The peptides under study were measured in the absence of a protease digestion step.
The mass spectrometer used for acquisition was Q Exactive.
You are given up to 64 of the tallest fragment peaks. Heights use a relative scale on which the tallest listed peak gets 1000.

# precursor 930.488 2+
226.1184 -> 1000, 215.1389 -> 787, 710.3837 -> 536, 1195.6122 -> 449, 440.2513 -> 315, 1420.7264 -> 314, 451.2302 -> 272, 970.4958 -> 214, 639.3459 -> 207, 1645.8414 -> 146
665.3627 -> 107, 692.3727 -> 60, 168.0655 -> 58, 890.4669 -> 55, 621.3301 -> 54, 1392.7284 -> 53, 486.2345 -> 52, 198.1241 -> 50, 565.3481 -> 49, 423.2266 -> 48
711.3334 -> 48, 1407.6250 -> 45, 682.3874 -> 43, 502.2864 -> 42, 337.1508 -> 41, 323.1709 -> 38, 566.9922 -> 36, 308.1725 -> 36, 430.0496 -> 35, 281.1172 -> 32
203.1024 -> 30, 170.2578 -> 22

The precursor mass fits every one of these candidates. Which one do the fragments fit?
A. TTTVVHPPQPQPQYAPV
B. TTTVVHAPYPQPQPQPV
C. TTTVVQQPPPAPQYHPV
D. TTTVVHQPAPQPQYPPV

The answer is B. A count of matched b and y ions gives 5 for A, 12 for B, 4 for C and 5 for D.

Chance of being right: 0.99
Annotation:
  198.12 internal PQ-CO
  203.10 b2
  215.14 y2
  226.12 internal PQ
  308.17 internal VHA
  323.17 internal PQP
  423.23 y4-NH3
  440.25 y4
  451.23 internal PQPQ
  486.23 internal PYPQ
  502.29 b5
  621.33 b6-H2O
  639.35 b6
  665.36 y6
  682.39 a7
  692.37 b7-H2O
  710.38 b7
  890.47 y8
  970.50 b9
  1195.61 b11
  1392.73 a13
  1420.73 b13
  1645.84 b15